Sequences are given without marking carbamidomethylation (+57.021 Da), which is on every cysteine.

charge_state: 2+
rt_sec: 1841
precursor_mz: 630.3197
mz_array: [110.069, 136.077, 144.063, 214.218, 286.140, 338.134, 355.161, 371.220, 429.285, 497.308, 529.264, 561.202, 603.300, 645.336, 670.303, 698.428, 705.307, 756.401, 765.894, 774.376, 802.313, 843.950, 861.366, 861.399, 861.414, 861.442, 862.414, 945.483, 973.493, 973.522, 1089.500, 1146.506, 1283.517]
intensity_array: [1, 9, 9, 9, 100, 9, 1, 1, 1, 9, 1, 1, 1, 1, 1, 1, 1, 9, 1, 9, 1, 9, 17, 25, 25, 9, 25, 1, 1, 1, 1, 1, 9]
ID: LGDISGNGNAWR [90%]
Formula: C53H82N18O18
Monoisotopic mass: 1258.6054 Da
Share of listed intensity explained: 53%
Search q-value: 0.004
Stretches of unproven order: G6-N7, G8-R12
Fragment matches: {"y5": 603.300, "y7": 774.376, "y8": 861.399, "y10": 1089.500, "y11": 1146.506, "b3": 286.140, "y4-NH3": 529.264, "y8 13C": 862.414}

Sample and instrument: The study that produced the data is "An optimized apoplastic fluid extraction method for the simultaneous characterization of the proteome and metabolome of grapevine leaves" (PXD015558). Species of origin: Vitis vinifera. Sample details: material: leaf apoplastic fluid; extract: apoplastic proteins, methanol/ammonium acetate precipitated, in-gel trypsin digest. The protease used was trypsin. The instrument used was TripleTOF 6600.